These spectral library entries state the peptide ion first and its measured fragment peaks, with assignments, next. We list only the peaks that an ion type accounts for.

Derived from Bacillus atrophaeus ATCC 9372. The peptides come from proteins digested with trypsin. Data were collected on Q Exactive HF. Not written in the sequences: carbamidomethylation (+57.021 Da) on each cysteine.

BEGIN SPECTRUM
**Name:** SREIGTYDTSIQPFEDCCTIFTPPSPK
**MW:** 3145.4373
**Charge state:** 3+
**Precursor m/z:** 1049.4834
525.302=100 (y5)
1351.643=70 (b12)
1795.808=37 (y15)
1223.589=34 (b11)
1110.510=27 (b10)
773.417=25 (y7)
898.400=22 (y15^2)
626.345=20 (y6)
1092.481=17 (b10-H2O)
1307.604=16 (y11)
922.426=15 (b8)
1422.628=12 (y12)
244.165=11 (y2)
644.330=11 (b6)
987.540=10 (y9)
1551.676=10 (y13)
886.492=10 (y8)
807.396=10 (b7)
953.922=10 (y16-NH3^2)
245.127=10 (int(PF))
217.133=9 (int(PF-CO))
546.746=8 (b10-H2O^2)
428.250=8 (y4)
489.195=7 (int(PFED))
486.269=7 (b4)
1023.466=7 (b9)
374.171=7 (int(PFE))
1043.806=7 (prec-NH3^3)
1147.588=6 (y10)
512.238=6 (b9^2)
282.142=5 (int(PPS))
END SPECTRUM
Probability correct: 99%

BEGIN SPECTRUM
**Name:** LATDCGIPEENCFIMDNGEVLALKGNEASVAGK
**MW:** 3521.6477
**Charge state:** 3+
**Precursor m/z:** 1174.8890
1396.653=100 (y26^2)
713.329=25 (b7-H2O)
618.254=24 (b6)
832.415=24 (y9)
731.340=23 (b7)
1388.144=20 (y26-NH3^2)
703.345=20 (a7)
331.143=15 (int(CGI))
600.244=15 (b6-H2O)
960.509=14 (y10)
1144.634=13 (y12)
1902.969=13 (y19)
1073.596=12 (y11)
1656.890=12 (y17)
1257.720=10 (y13)
275.171=8 (y3)
1771.910=8 (y18)
1387.648=8 (y26-H2O^2)
333.086=7 (int(DCG))
446.170=7 (int(DCGI))
461.271=7 (y5)
590.258=7 (a6)
1219.104=6 (y23^2)
532.308=6 (y6)
1283.605=6 (y24^2)
401.203=5 (b4)
951.980=5 (y19^2)
1542.859=5 (y16)
1356.781=5 (y14)
434.133=5 (int(TDCG))
1481.708=4 (y28^2)
828.952=4 (y17^2)
356.144=3 (int(PEE))
END SPECTRUM
Probability correct: 99%